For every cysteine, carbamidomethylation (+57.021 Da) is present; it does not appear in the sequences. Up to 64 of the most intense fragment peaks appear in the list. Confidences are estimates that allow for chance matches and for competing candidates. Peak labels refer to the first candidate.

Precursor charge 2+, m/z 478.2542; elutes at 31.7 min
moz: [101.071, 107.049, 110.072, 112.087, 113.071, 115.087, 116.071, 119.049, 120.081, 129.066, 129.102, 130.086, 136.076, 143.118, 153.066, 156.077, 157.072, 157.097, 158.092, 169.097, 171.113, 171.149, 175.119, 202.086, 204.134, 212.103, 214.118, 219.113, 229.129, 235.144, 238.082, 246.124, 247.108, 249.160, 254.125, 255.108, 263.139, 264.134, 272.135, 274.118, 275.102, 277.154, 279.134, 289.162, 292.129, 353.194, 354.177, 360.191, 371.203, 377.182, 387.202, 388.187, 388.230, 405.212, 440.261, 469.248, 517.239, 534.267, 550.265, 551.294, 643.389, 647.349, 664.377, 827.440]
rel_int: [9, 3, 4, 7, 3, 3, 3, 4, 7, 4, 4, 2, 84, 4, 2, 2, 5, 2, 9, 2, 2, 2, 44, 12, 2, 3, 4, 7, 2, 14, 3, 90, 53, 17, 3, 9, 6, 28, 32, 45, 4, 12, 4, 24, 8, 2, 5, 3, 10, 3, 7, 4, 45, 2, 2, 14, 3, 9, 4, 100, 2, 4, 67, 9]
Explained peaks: 101.071 [a1], 112.087 [R-NH3 immonium], 136.076 [Y immonium], 158.092 [y1-NH3], 175.119 [y1], 214.118 [int(VN)], 235.144 [int(YV-CO)], 249.160 [int(YI-CO)], 263.139 [int(YV)], 264.134 [a2], 272.135 [y2-NH3], 274.118 [b2-H2O], 275.102 [b2-NH3], 277.154 [int(YI)], 289.162 [y2], 292.129 [b2], 371.203 [y3-NH3], 377.182 [int(YVN)], 387.202 [b3-H2O], 388.187 [b3-NH3], 388.230 [y3], 405.212 [b3], 469.248 [precursor-H2O++], 534.267 [y4-NH3], 550.265 [b4-H2O], 551.294 [y4], 647.349 [y5-NH3], 664.377 [y5], 827.440 [y6]
Plausible peptides:
#1 QYIYVNR	0.99
Modified residues: none; Calculated monoisotopic mass: 954.4923 Da; Mass error: +1.6 ppm; Matched intensity: 70%; Backbone bonds with an ion: 6 of 6; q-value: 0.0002; Neutral mass: 954.494 Da

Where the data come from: Sampled organism(s): Synechococcus elongatus PCC 7942 = FACHB-805. The sample: strain: PCC 7942; material: isolated thylakoid membranes; genotype: wild type; medium: BG11; treatment: growth light (40 µmol photons m-2 s-1); time: 14 days. Digest: trypsin. MS instrument: Q Exactive.